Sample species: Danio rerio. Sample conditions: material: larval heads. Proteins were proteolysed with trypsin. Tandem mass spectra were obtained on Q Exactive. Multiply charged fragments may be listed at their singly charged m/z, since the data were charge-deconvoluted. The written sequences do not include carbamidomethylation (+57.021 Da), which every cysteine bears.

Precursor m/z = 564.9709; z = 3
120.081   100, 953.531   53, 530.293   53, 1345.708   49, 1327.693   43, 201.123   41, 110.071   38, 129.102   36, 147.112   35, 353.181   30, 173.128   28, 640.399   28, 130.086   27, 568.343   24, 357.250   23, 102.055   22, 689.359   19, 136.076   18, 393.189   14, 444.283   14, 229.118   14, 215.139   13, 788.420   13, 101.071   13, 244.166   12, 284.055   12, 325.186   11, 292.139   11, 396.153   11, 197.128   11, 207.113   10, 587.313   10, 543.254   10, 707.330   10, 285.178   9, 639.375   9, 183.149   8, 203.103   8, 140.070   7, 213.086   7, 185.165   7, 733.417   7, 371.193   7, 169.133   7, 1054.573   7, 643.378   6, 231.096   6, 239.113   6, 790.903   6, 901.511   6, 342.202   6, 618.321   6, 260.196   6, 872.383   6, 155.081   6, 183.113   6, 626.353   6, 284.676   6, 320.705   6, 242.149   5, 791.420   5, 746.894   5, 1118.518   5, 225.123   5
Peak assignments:
ion	m/z
y1	147.112
y2	260.196
y3	357.250
y4	444.283
y6	640.399
y6++	320.705
y9	953.531
y10	1054.573
y13	1345.708
y14++	746.894
b2	201.123
y1-H2O	129.102
y1-NH3	130.086
y11-H2O++	587.313
y13-H2O	1327.693
b2-H2O	183.113
a2	173.128
int PG	155.081
int PV-CO	169.133
int PV	197.128
int HT	239.113
int PGH	292.139
int PGHT	393.189
E immonium	102.055
H immonium	110.071
F immonium	120.081
Peptide matches: {"ISFPGHTPSEPVSPLK": 0.99}
Modifications: none | Calculated monoisotopic mass: 1691.8883 Da | Mass error: +1.5 ppm | Bonds covered: 9 of 15 | Protein: Golgi reassembly stacking protein 2, 55kDa (gorasp2, Q6PC76) | Protein's organism: Danio rerio | Neutral mass: 1691.891 Da